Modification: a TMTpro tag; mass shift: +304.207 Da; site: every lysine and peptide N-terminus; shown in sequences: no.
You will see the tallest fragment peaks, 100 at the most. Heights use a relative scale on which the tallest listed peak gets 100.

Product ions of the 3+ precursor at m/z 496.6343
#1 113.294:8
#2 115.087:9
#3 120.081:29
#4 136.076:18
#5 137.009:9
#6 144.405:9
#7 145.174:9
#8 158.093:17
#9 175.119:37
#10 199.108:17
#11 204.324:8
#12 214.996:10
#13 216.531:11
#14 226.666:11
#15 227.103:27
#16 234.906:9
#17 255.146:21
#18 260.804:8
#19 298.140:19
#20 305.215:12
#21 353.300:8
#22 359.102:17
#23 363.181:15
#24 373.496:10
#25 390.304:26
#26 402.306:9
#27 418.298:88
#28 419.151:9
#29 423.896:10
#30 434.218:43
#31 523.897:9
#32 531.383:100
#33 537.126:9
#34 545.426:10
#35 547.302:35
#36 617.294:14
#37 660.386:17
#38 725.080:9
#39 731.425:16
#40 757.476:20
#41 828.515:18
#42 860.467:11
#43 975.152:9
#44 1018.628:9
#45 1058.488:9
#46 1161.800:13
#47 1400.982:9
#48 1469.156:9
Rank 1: LIPEALLAGMR
Posterior probability: 99%
Alternatives: n/a
Modifications: only the fixed ones | Molecular formula: C61[13C]7H119N15[15N]2O17S | Theoretical neutral mass: 1486.8866 Da | Precursor mass error: -3.7 ppm | Source protein: BEN domain-containing protein 3 (BEND3, Q5T5X7) | Species: Homo sapiens | Stretches of unproven order: G9-M10
Ion assignments:
- 175.119: y1
- 363.181: y3
- 434.218: y4
- 547.302: y5
- 660.386: y6
- 731.425: y7
- 860.467: y8
- 418.298: b1
- 531.383: b2
- 757.476: b4
- 828.515: b5
- 158.093: y1-NH3
- 390.304: a1
- 199.108: int. PE-CO
- 227.103: int. PE
- 298.140: int. PEA
- 305.215: cleaved tag

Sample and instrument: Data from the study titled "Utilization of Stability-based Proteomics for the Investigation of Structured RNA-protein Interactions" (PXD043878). The origin of the sample is Homo sapiens. Experimental condition: strain: LNCaP; material: nuclear lysate. Cleaved with trypsin. Acquisition details: instrument Orbitrap Exploris 480, fragmentation HCD.